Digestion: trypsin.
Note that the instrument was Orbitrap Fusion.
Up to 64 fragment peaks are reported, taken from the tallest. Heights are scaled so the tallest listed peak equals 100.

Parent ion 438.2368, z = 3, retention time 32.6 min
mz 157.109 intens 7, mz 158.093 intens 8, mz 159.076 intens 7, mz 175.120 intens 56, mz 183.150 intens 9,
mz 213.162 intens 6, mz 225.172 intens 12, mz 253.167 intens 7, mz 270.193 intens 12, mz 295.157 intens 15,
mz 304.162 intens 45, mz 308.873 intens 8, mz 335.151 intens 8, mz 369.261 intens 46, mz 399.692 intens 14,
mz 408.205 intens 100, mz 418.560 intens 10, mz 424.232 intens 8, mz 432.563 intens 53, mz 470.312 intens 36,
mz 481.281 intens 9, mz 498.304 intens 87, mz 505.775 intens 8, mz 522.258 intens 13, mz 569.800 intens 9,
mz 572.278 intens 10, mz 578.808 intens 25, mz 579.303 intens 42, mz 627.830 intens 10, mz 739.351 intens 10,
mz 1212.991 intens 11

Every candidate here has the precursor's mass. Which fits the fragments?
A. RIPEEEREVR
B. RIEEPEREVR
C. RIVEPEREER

Final answer: C, RIVEPEREER.

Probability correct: 0.99
Fragment matches:
  175.120 y1+
  304.162 y2+
  295.157 y4++
  408.205 y6++
  522.258 y8++
  578.808 y9++
  270.193 b2+
  369.261 b3+
  498.304 b4+
  569.800 b9++
  157.109 y1-H2O+
  158.093 y1-NH3+
  572.278 y4-NH3+
  399.692 y6-NH3++
  253.167 b2-NH3+
  481.281 b4-NH3+
  470.312 a4+
  432.563 precursor-NH3+++
  213.162 internal-IV